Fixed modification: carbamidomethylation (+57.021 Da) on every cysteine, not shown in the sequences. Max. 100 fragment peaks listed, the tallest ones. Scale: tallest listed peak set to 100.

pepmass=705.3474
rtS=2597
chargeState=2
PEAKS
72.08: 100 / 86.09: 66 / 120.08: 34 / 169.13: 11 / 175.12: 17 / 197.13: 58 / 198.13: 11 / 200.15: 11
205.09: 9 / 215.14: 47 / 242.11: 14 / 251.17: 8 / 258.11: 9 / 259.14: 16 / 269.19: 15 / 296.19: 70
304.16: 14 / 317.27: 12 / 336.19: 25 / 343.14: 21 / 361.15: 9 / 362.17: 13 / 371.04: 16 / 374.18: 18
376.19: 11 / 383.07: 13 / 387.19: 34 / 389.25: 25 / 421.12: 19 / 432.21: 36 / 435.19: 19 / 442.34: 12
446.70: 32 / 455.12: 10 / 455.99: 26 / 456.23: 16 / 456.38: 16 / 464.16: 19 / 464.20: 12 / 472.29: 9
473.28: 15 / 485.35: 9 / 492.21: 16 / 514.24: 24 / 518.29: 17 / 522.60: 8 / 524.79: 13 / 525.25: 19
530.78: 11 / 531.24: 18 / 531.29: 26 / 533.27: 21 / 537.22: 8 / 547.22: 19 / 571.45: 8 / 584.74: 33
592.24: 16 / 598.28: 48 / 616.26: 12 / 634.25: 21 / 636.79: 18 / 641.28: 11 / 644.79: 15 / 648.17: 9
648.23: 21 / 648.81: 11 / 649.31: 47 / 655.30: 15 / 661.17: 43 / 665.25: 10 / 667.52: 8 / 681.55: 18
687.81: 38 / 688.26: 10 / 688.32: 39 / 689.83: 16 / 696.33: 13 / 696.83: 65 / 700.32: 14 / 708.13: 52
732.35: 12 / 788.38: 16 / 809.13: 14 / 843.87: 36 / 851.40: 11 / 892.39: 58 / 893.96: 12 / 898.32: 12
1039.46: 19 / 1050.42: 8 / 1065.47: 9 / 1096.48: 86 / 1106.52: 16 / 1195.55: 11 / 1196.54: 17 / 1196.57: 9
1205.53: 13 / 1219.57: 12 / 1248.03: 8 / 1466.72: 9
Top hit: ITVGFCSNVQER
Assignment confidence: 0.99
Alternative assignments: -
Mods: only the fixed ones
Theoretical neutral mass: 1408.6769 Da
Precursor error: +2.4 ppm
Backbone bonds with an ion: 10 of 11
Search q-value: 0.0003
Protein: Gamma carbonic anhydrase-like 2 (L484_010119, W9QC98)
Neutral mass: 1408.680 Da
Peak annotations: 72.08 (imm V) | 1096.48 (y9) | 296.19 (b3-H2O) | 86.09 (imm L/I) | 696.83 (precursor-NH3²⁺) | 892.39 (y7) | 197.13 (b2-H2O) | 598.28 (y10²⁺) | 215.14 (b2) | 432.21 (y3) | 120.08 (imm F) | 446.70 (y7²⁺) | 531.29 (y4) | 1039.46 (y8) | 518.29 (b5) | 175.12 (y1) | 1106.52 (b10) | 304.16 (y2) | 696.33 (precursor-H2O²⁺) | 732.35 (y6) | 648.81 (y11²⁺) | 1195.55 (y10)

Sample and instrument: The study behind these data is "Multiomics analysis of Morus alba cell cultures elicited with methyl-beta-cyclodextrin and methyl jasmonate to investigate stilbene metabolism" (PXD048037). The biological material was derived from Morus alba. Recorded for this sample: material: suspension culture cells; extract: total protein, phenol extraction, tryptic digest. Digestion protease: trypsin. Instrument: 6550 iFunnel Q-TOF LC/MS, CID.